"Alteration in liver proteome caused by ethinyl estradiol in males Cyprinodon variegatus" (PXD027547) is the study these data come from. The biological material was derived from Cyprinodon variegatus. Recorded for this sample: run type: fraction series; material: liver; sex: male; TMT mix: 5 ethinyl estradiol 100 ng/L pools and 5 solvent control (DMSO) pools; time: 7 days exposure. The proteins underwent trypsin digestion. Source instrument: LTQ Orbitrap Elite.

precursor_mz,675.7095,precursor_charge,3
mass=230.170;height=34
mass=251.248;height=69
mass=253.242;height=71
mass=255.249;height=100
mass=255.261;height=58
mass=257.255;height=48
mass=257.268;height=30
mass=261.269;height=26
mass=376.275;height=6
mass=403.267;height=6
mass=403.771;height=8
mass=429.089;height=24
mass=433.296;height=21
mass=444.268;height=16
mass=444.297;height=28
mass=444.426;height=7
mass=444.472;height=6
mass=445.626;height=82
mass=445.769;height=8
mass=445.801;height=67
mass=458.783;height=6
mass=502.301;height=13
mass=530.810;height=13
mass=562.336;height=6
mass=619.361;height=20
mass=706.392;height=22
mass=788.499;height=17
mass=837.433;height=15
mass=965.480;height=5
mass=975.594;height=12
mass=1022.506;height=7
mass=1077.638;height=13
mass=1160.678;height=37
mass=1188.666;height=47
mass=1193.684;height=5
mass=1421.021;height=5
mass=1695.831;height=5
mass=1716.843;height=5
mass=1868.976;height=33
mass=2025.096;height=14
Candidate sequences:
1) (+229.16)-K(+229.16)SNQSGQMSGEGK(+229.16) (confidence 0.90)
PTMs: a TMT 6/10/11-plex tag on the N-terminus, a TMT 6/10/11-plex tag on K1 and a TMT 6/10/11-plex tag on K13 | Elemental formula: C75[13C]12H148N21[15N]3O28S | Monoisotopic mass: 2024.0929 Da | Precursor error: +6.8 ppm | Bond coverage: 10 of 12 | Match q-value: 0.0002 | Neutral mass: 2024.107 Da
Assignments:
  230.170 tag ion
  376.275 y1
  433.296 y2
  458.783 b4 2+
  502.301 b5 2+
  530.810 b6 2+
  562.336 y3
  619.361 y4
  706.392 y5
  788.499 b3
  837.433 y6
  965.480 y7
  1022.506 y8
  1160.678 a7
  1188.666 b7
  2025.096 p